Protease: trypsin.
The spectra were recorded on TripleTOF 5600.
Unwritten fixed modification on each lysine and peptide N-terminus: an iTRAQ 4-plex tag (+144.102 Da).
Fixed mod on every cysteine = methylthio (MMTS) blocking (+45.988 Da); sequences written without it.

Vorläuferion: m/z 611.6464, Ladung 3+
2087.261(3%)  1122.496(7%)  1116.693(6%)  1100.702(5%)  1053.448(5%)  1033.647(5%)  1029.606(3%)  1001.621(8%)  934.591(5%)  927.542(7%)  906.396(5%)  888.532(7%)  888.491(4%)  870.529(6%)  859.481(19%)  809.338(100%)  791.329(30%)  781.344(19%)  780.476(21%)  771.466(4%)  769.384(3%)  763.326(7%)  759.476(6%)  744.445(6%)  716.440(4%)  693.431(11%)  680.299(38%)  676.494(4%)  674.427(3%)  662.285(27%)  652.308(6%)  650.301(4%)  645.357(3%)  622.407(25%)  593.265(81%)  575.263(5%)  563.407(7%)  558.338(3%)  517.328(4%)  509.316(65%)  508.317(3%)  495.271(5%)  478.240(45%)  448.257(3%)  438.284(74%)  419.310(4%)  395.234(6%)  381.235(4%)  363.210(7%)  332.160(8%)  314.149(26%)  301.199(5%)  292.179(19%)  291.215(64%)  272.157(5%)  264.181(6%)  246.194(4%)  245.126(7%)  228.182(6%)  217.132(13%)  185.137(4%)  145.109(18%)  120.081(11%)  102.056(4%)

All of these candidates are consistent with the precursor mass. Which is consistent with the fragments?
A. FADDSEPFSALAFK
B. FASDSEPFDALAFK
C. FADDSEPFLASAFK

A. b and y ions matched in the spectrum: 15 for A, 9 for B and 13 for C.

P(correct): 0.99
Peak assignments: 102.056 (imm. E), 120.081 (imm. F), 145.109 (whole tag), 217.132 (int. PF-CO), 245.126 (int. PF), 264.181 (a(1)), 291.215 (y(1)), 292.179 (b(1)), 314.149 (int. PFS-H2O), 332.160 (int. PFS), 363.210 (b(2)), 438.284 (y(2)), 478.240 (b(3)), 509.316 (y(3)), 575.263 (b(4)-H2O), 593.265 (b(4)), 622.407 (y(4)), 652.308 (a(5)), 662.285 (b(5)-H2O), 680.299 (b(5)), 693.431 (y(5)), 780.476 (y(6)), 781.344 (a(6)), 791.329 (b(6)-H2O), 809.338 (b(6)), 906.396 (b(7)), 927.542 (y(7)), 1053.448 (b(8)), 1122.496 (b(9)-H2O)